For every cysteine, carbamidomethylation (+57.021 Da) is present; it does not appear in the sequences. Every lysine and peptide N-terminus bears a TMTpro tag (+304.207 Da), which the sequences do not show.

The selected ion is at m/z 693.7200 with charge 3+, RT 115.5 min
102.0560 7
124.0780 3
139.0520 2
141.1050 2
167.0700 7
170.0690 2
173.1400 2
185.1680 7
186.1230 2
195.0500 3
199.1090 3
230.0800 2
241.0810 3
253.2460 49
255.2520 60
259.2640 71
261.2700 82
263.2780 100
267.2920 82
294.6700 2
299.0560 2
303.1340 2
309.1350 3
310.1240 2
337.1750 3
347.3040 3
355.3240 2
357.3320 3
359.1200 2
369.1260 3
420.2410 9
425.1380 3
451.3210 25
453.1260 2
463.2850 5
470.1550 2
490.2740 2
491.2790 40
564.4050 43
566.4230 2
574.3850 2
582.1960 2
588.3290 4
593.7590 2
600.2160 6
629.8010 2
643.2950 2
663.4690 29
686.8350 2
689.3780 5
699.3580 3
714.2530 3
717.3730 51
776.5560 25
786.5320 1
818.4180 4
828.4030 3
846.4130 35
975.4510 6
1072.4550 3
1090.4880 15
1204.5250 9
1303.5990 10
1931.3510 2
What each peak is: 102.0560: imm(E), 359.1200: internal EDN, 420.2410: b1, 451.3210: y1, 463.2850: a2, 491.2790: b2, 564.4050: y2, 588.3290: b3, 600.2160: internal PEEED, 663.4690: y3, 689.3780: a4, 699.3580: b4-H2O, 714.2530: internal PEEEDN, 717.3730: b4, 776.5560: y4, 818.4180: a5, 828.4030: b5-H2O, 846.4130: b5, 975.4510: b6, 1090.4880: b7, 1204.5250: b8, 1303.5990: b9
Candidate: DAPEEEDNVLVLK (99%)
PTMs: only the fixed ones
Error: -0.5 ppm
Intensity explained: 39%
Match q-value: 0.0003
Termini: one end was not made by the enzyme

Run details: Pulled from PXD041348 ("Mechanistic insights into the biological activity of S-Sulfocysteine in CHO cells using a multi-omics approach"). Organism(s): Cricetulus griseus. Conditions of this sample: run type: fraction series; strain: CHO-K1 GS; material: cells; extract: tryptic peptides, high pH reversed-phase fraction; fraction: fraction 1. Protein cleavage by trypsin. Source instrument: timsTOF Pro.